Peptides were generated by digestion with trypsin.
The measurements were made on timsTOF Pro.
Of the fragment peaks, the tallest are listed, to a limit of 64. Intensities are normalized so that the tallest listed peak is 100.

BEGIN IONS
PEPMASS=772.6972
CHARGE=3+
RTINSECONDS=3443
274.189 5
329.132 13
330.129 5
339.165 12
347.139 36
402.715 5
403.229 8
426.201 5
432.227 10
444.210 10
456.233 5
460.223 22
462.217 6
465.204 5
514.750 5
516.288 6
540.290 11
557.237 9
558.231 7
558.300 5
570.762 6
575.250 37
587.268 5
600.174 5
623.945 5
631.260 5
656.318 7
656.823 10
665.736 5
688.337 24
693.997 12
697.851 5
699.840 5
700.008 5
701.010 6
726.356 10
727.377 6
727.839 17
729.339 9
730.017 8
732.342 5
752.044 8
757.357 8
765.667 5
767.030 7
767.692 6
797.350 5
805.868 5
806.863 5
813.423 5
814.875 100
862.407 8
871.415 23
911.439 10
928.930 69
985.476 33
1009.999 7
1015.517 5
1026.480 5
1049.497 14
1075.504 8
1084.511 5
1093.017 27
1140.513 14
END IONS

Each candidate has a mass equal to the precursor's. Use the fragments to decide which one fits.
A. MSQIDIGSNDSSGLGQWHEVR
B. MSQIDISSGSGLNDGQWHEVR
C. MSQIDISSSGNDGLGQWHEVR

Selected: B, MSQIDISSGSGLNDGQWHEVR. b and y ions with a match: 16 for A, 21 for B and 18 for C.

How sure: 99%
Peak identities: 274.189 -> y2, 329.132 -> b3-H2O, 347.139 -> b3, 403.229 -> y3, 432.227 -> a4, 444.210 -> internal SQID, 456.233 -> y7++, 460.223 -> b4, 540.290 -> y4, 557.237 -> b5-H2O, 558.231 -> b5-NH3, 570.762 -> y9++, 575.250 -> b5, 688.337 -> b6, 700.008 -> y19+++, 726.356 -> y5, 727.839 -> y13++, 757.357 -> b7-H2O, 767.030 -> p-NH3+++, 805.868 -> y15-H2O++, 814.875 -> y15++, 862.407 -> b8, 871.415 -> y16++, 911.439 -> y7, 928.930 -> y17++, 985.476 -> y18++, 1026.480 -> y8, 1049.497 -> y19++, 1084.511 -> y20-NH3++, 1093.017 -> y20++, 1140.513 -> y9